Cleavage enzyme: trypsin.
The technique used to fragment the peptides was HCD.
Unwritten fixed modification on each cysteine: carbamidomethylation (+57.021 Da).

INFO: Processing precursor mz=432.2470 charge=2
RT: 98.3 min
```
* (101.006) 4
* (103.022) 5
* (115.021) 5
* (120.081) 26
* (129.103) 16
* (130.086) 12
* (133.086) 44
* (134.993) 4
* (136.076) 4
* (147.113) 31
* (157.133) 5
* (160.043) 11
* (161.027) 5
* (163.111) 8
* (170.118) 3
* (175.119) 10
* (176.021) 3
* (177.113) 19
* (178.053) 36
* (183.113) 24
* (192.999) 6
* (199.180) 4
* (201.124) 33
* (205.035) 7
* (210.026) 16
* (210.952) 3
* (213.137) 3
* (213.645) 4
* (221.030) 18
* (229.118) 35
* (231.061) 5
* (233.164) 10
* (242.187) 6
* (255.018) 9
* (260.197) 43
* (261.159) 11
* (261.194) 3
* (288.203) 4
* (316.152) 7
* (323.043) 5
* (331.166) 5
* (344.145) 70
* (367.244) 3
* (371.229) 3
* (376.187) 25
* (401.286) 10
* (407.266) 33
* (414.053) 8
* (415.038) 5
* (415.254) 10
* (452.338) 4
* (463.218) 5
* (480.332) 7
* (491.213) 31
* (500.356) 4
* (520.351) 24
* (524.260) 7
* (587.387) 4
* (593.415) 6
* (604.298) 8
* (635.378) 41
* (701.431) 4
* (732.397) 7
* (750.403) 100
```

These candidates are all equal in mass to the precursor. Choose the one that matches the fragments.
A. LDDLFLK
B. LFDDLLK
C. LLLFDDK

A, namely LDDLFLK. b and y ions that find a matching peak: 9 for A, 7 for B and 2 for C.

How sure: 99%
Peak annotations: 120.081 imm. F, 129.103 y1-H2O, 130.086 y1-NH3, 147.113 y1, 201.124 a2, 229.118 b2, 231.061 internal DD, 233.164 internal LF-CO, 242.187 y2-H2O, 260.197 y2, 261.159 internal LF, 316.152 a3, 344.145 b3, 376.187 internal DLF, 407.266 y3, 491.213 internal DDLF, 520.351 y4, 604.298 b5, 635.378 y5, 732.397 y6-H2O, 750.403 y6